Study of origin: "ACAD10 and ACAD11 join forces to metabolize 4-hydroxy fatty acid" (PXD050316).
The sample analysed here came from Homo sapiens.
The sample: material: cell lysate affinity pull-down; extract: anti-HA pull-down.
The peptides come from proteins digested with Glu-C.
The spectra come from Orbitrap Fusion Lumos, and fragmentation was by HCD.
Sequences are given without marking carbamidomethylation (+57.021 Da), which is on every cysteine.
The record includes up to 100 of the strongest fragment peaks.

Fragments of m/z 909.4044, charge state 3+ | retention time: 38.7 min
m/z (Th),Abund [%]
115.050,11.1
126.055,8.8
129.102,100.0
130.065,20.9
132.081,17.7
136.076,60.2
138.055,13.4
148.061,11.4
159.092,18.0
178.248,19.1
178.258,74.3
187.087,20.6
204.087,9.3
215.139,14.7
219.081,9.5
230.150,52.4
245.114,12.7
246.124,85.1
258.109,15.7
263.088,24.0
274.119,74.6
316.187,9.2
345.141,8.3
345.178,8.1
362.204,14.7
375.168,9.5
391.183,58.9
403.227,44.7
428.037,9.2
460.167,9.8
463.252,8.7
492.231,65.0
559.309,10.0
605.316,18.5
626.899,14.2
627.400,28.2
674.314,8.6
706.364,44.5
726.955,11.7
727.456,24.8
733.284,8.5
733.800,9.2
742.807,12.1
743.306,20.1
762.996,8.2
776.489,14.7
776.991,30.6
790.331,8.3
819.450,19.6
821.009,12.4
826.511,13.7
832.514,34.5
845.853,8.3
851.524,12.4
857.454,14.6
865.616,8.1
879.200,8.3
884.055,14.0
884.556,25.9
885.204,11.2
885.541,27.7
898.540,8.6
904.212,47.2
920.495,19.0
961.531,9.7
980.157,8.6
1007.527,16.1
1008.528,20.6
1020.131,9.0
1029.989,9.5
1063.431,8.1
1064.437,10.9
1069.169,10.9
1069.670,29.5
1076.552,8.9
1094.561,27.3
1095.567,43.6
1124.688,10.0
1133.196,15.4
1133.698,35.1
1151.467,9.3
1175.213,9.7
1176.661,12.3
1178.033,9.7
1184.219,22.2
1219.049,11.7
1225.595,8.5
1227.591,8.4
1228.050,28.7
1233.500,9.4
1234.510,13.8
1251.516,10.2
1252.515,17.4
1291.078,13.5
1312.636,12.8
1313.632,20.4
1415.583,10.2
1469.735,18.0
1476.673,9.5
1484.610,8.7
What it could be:
#1 SWTDQDSKDSTYSMSSTLTLTKDE (almost certain, 99%)
Molecular formula: C113H176N28O48S; Calculated mass: 2725.1913 Da; Precursor error: +0.0 ppm; Intensity explained: 34%; Backbone bonds with an ion: 17 of 23; Termini: one end was not made by the enzyme; Residues whose order the peaks leave open: S1-W2, D4-D6, S7-D9, S10-T11
Ion assignments:
  136.076 Y immonium
  148.061 y1
  159.092 W immonium
  246.124 a2
  263.088 y2
  274.119 b2
  316.187 TLT internal
  345.141 TDQ internal
  345.178 TKD internal
  375.168 b3
  391.183 y3
  460.167 TDQD internal
  492.231 y4
  605.316 y5
  706.364 y6
  733.284 b6
  819.450 y7
  920.495 y8
  1007.527 y9
  1063.431 b9
  1076.552 y10-H2O
  1094.561 y10
  1225.595 y11
  1233.500 b11-H2O
  1234.510 b11-H2O iso1
  1251.516 b11
  1312.636 y12
  1313.632 y12 iso1